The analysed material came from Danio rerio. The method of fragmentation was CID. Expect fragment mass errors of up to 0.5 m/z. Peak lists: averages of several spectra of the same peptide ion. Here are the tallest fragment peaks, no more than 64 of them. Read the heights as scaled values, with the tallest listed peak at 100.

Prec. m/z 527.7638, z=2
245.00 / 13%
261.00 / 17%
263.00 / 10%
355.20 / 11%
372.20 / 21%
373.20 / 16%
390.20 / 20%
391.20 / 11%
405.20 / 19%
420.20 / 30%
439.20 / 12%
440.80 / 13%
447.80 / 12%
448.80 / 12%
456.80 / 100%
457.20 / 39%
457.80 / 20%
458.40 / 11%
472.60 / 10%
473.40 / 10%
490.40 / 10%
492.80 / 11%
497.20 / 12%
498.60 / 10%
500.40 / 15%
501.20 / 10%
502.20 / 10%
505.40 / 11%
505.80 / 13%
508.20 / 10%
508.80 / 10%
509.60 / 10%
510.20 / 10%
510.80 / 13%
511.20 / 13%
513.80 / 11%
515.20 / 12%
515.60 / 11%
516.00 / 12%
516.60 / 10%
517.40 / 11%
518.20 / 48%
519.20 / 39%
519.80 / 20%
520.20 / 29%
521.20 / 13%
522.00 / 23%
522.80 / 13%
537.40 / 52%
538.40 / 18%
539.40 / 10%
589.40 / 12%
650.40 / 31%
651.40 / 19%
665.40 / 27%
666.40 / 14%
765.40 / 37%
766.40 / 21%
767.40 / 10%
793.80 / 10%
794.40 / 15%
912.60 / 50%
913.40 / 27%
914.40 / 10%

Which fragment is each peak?
390.20 [y3 +ENK], 537.40 [y4 +F], 650.40 [y5 +L], 765.40 [y6 +D], 912.60 [y7 +F], 456.80 [y7^2+], 405.20 [b4], 518.20 [b5 +L], 665.40 [b6 +F], 794.40 [b7 +E], 372.20 [y3-H2O], 538.40 [y4 13C], 666.40 [b6 13C], 766.40 [y6 13C], 913.40 [y7 13C]

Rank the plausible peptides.
AAFDLFENK [confident]

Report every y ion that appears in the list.
y3, y4, y5, y6 and y7.